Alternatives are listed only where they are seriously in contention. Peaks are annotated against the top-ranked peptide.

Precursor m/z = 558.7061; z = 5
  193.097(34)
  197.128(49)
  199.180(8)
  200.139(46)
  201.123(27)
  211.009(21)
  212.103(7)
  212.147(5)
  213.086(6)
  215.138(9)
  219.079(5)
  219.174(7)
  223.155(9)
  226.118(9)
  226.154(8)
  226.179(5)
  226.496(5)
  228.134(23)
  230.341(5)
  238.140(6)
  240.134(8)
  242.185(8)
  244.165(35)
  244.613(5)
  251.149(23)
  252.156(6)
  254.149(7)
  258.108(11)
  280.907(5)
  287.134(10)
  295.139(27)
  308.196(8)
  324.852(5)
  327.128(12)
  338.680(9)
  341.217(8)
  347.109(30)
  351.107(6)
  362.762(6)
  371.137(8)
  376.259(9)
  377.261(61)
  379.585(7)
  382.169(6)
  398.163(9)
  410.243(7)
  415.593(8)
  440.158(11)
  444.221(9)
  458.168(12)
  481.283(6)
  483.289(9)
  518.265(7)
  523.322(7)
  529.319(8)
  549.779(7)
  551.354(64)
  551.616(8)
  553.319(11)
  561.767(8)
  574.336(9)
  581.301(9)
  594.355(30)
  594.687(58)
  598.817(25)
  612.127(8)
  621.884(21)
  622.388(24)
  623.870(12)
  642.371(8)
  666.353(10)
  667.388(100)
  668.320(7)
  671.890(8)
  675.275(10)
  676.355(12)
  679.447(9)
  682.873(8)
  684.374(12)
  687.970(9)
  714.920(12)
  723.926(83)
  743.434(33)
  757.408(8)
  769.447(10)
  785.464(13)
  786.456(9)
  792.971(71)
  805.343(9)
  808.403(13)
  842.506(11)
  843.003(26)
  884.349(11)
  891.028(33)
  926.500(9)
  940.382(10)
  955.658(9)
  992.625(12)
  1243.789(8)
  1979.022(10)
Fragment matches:
m/z 792.97: y14^2
m/z 551.35: y5
m/z 594.69: y16^3 iso1
m/z 244.17: y2
m/z 891.03: y16^2
m/z 743.43: y13^2
m/z 594.36: y16^3
m/z 843.00: y15^2 iso1
m/z 622.39: y11^2 iso1
m/z 621.88: y11^2
m/z 992.63: y9
m/z 714.92: y12^2
m/z 458.17: b5-18
m/z 676.36: internal PVVGWH
m/z 842.51: y15^2
m/z 258.11: b3
m/z 287.13: internal SAQ
m/z 675.28: b7
m/z 679.45: y6
m/z 308.20: internal PPL
m/z 226.15: y2-18
m/z 371.14: b4-18
Peptide call: EGAMSAQLGYPVVGWHIANKKPPLPK selected as M+1 (confidence 90%)
Monoisotopic mass: 2787.4894 Da
Explained intensity: 32%
Bond coverage: 12 of 25
Measured neutral mass: 2788.494 Da (M+1 peak)
Order not shown by the fragments: E1-A3, M4-Q7, L8-Y10, H16-I17, A18-K20, P22-L24, P25-K26

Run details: Origin (species): Homo sapiens. Sample details: strain: MDA-MB-231; material: conditioned medium (secretome); method: SILAC, Q Exactive. Digest: trypsin. Fragmentation method: HCD.